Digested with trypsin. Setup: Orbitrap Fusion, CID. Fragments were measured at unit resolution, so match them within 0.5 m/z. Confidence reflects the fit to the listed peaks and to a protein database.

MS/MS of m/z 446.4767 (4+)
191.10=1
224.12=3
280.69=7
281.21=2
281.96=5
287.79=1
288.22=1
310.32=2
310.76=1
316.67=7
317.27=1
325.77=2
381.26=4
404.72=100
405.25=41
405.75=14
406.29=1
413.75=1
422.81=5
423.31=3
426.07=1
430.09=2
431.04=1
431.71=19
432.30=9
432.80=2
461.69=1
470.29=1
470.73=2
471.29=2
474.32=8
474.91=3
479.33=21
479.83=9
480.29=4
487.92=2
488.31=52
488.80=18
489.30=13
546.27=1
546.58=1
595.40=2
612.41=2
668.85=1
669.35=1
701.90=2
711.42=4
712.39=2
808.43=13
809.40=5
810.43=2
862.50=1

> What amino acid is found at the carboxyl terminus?
Lysine, symbol K.

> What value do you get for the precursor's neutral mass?
From (m/z − 1.00728) × 4 we get 1781.878 Da.

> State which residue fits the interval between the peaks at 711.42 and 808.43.
The peaks are 97.01 apart, matching proline (P) with residue mass 97.05.

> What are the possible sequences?
KHDPPLSSIPC(triox)LHYK, probability 90%

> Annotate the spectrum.
224.12: y3++; 280.69: y4++; 310.32: y2; 381.26: b3; 404.72: y6++; 422.81: b8-H2O++; 431.71: b8++; 479.33: b9-H2O++; 488.31: b9++; 711.42: y5; 712.39: y5 M+1; 808.43: y6; 809.40: y6 M+1